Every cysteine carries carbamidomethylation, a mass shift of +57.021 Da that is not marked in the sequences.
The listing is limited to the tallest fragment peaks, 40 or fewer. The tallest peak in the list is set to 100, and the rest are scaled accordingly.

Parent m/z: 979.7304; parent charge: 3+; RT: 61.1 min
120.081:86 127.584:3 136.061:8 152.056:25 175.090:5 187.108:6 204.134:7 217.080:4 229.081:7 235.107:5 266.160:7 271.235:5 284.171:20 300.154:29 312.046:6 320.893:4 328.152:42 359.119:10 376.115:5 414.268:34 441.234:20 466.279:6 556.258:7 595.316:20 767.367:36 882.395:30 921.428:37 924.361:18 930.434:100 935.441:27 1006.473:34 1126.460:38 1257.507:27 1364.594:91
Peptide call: [Acetyl]-ADVLDLHEAGGEDFAMDEDGDES[Phospho]IHK (confidence 99%)
Mods: acetylation on the N-terminus and phosphorylation on S23
Chemical formula: C119H178N31O52PS
Monoisotopic mass: 2936.1695 Da
Precursor mass error: -0.1 ppm
Bonds covered: 8 of 25
From protein: RNA-binding protein 8A (RBM8A, Q9Y5S9)
Species: Homo sapiens
Order not shown by the fragments: A1-D2, L6-E8, G10-D13, F14-I24, H25-K26
Fragment matches:
| m/z | ion |
|---|---|
| 1364.594 | b13 |
| 120.081 | immonium F |
| 328.152 | b3 |
| 1126.460 | y10-H3PO4 |
| 767.367 | y7-H3PO4 |
| 1006.473 | b9 |
| 882.395 | y8-H3PO4 |
| 300.154 | a3 |
| 1257.507 | y11-H3PO4 |
| 935.441 | b8 |
| 441.234 | b4 |
| 284.171 | y2 |
| 595.316 | y5-H3PO4 |
| 359.119 | GGED internal |
| 556.258 | b5 |
| 266.160 | y2-H2O |
| 229.081 | b2 |
| 466.279 | y4-H3PO4 |
| 376.115 | MDE internal |

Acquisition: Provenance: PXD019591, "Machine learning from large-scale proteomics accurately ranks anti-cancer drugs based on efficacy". The material is from Homo sapiens. Conditions of this sample: material: cancer cell line. Cleaved with trypsin. Spectrometer: Q Exactive Plus.